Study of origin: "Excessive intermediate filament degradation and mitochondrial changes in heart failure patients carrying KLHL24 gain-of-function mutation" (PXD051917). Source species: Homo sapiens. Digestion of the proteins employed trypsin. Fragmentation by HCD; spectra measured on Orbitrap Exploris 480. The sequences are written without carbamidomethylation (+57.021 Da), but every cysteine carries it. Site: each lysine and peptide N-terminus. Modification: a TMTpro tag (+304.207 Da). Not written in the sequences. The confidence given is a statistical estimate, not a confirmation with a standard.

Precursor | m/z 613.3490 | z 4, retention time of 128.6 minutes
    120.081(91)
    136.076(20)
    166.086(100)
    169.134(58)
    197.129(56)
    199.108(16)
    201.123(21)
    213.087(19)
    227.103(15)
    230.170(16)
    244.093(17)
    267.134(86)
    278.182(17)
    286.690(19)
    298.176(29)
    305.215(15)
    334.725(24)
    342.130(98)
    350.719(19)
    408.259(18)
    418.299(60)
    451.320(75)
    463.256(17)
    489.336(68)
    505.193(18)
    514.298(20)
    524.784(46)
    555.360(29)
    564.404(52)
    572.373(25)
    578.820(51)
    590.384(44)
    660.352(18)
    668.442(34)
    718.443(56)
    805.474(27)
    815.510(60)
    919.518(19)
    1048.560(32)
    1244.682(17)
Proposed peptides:
#1 LHLFPDEYIPEDILK (prob. 0.99)
Elemental formula: C104[13C]14H182N20[15N]4O31
Calculated monoisotopic mass: 2449.3754 Da
Organism: Homo sapiens
Precursor neutral mass: 2449.367 Da
Residues whose order the peaks leave open: P5-D6, I9-I13
Assigned peaks: 120.081 [imm. F]; 136.076 [imm. Y]; 278.182 [b2(2+)]; 305.215 [intact tag]; 334.725 [b3(2+)]; 342.130 [internal PDE]; 408.259 [b4(2+)]; 418.299 [b1]; 451.320 [y1]; 505.193 [internal PDEY]; 514.298 [b6(2+)]; 555.360 [b2]; 564.404 [y2]; 578.820 [b7(2+)]; 660.352 [b8(2+)]; 668.442 [b3]; 815.510 [b4]